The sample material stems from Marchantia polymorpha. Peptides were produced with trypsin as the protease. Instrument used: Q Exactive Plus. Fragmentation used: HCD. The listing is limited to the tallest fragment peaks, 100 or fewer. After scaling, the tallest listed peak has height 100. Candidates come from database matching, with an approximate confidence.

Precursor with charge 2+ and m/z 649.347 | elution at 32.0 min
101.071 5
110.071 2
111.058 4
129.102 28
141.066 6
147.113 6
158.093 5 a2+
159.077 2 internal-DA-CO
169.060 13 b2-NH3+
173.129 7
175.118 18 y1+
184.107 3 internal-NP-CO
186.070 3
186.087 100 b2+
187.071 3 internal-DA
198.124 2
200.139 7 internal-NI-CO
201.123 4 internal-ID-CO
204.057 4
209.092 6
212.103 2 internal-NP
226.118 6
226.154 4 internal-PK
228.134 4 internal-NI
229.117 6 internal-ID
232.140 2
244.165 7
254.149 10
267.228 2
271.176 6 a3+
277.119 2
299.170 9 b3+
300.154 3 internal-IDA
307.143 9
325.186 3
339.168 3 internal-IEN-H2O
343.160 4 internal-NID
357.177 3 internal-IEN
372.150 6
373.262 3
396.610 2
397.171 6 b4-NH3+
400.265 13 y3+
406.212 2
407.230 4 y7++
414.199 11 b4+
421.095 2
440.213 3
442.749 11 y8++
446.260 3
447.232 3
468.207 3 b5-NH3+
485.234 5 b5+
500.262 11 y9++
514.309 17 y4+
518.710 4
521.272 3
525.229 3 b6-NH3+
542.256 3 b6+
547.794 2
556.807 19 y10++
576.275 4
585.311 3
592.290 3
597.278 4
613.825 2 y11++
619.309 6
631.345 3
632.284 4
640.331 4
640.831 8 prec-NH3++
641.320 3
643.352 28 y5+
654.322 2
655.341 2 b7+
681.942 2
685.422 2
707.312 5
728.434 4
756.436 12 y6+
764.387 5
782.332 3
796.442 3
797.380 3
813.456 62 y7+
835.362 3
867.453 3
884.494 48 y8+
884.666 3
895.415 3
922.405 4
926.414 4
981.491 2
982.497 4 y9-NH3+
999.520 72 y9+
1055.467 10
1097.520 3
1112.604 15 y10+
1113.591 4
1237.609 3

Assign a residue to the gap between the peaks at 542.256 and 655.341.
The distance between the peaks is 113.085, which fits the residue mass of leucine or isoleucine (L/I), 113.084.

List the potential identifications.
ANIDAGIENPKR
ID confidence: 99%

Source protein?
Uncharacterized protein (AXG93_2675s1240, A0A176VP48), residues 174 to 185; it is shared, with other genes numbering 1.